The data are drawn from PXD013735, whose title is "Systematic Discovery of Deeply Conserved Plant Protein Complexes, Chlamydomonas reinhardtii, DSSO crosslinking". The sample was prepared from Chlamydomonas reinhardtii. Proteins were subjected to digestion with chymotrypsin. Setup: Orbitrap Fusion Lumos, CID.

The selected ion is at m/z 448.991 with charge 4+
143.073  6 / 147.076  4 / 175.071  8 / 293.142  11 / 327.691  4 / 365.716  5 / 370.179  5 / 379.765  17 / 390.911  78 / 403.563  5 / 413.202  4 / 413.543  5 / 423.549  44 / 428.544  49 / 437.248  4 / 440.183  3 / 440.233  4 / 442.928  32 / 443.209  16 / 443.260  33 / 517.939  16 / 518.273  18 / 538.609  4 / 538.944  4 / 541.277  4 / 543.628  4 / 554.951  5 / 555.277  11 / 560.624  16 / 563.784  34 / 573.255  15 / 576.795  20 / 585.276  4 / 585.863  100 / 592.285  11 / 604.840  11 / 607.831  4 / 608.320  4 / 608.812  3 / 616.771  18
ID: IQERASKQLPGPGQHF
Confidence in the match: fairly confident
Alternatives: -
Molecular formula: C79H125N25O23
Calculated monoisotopic mass: 1791.9380 Da
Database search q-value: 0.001
Protein: Phosphoglycerate mutase (CHLRE_06g293150v5, A0A2K3DQE1)
Taxon: Chlamydomonas reinhardtii
Residues whose order the peaks leave open: E3-L9, P10-G11, P12-F16
What each peak is: 293.142 [y_5++] | 370.179 [y_7++] | 403.563 [b_11+++] | 517.939 [y_14+++] | 518.273 [y_14+++ isotope] | 560.624 [y_15+++] | 585.276 [y_5] | 604.840 [b_11++]